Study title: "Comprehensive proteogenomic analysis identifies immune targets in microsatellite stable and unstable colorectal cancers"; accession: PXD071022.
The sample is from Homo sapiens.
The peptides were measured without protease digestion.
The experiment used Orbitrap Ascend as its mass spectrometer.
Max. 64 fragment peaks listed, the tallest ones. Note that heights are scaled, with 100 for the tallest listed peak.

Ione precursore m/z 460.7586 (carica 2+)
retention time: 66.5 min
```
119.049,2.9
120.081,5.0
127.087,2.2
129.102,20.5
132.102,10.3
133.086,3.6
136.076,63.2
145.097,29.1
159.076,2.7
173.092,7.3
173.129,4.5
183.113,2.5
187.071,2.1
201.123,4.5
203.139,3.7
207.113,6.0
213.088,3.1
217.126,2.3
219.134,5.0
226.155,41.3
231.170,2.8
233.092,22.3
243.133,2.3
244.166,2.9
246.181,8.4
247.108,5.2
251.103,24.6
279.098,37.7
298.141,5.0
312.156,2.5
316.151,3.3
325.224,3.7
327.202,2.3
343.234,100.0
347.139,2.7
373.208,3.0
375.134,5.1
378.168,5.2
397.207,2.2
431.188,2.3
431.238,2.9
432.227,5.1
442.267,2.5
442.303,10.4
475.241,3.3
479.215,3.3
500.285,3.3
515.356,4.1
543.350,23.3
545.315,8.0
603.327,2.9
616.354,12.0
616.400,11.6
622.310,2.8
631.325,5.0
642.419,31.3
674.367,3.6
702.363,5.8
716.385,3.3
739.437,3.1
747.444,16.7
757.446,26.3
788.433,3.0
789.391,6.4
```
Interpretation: YDVTVPKV [near certain]
Molecular formula: C43H69N9O13
Bond coverage: 6 of 7
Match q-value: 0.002
From protein: Neuroblast differentiation-associated protein AHNAK (AHNAK, Q09666)
Residues: 1469-1476
Assignments:
```
119.049,2.9 [unknown]
120.081,5.0 [unknown]
127.087,2.2 [unknown]
129.102,20.5 [unknown]
132.102,10.3 [unknown]
133.086,3.6 [unknown]
136.076,63.2 [imm Y]
145.097,29.1 [unknown]
159.076,2.7 [unknown]
173.092,7.3 [unknown]
173.129,4.5 [int. VT-CO]
183.113,2.5 [int. VT-H2O]
187.071,2.1 [unknown]
201.123,4.5 [int. VT]
203.139,3.7 [unknown]
207.113,6.0 [unknown]
213.088,3.1 [unknown]
217.126,2.3 [unknown]
219.134,5.0 [unknown]
226.155,41.3 [int. PK]
231.170,2.8 [unknown]
233.092,22.3 [unknown]
243.133,2.3 [unknown]
244.166,2.9 [unknown]
246.181,8.4 [y2]
247.108,5.2 [unknown]
251.103,24.6 [a2]
279.098,37.7 [b2]
298.141,5.0 [int. DVT-H2O]
312.156,2.5 [unknown]
316.151,3.3 [int. DVT]
325.224,3.7 [y3-H2O]
327.202,2.3 [unknown]
343.234,100.0 [y3]
347.139,2.7 [unknown]
373.208,3.0 [unknown]
375.134,5.1 [unknown]
378.168,5.2 [b3]
397.207,2.2 [unknown]
431.188,2.3 [unknown]
431.238,2.9 [unknown]
432.227,5.1 [unknown]
442.267,2.5 [unknown]
442.303,10.4 [y4]
475.241,3.3 [unknown]
479.215,3.3 [b4]
500.285,3.3 [unknown]
515.356,4.1 [unknown]
543.350,23.3 [y5]
545.315,8.0 [unknown]
603.327,2.9 [unknown]
616.354,12.0 [unknown]
616.400,11.6 [unknown]
622.310,2.8 [unknown]
631.325,5.0 [unknown]
642.419,31.3 [y6]
674.367,3.6 [unknown]
702.363,5.8 [unknown]
716.385,3.3 [unknown]
739.437,3.1 [y7-H2O]
747.444,16.7 [unknown]
757.446,26.3 [y7]
788.433,3.0 [unknown]
789.391,6.4 [unknown]
```